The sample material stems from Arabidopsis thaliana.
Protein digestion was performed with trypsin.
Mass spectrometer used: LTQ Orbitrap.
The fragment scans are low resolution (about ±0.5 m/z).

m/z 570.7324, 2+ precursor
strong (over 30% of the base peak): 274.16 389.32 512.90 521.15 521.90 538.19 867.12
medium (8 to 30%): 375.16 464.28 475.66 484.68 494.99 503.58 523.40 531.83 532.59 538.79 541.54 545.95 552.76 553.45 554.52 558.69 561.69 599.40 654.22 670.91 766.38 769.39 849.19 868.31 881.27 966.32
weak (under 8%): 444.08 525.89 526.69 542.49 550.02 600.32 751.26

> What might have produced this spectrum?
- DGSDS[Phospho]PIDVR - secure

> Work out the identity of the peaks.
274.16 → y2
375.16 → b4
389.32 → y3
444.08 → b5-H3PO4
464.28 → y9-H3PO4 2+
484.68 → y8 2+
521.90 → parent-H3PO4 2+
561.69 → parent-H2O 2+
599.40 → y5
600.32 → y5 13C
654.22 → b7-H3PO4
766.38 → y6
769.39 → b8-H3PO4
849.19 → b8-H2O
867.12 → b8
881.27 → y7
966.32 → b9

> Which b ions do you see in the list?
b4, b8 and b9.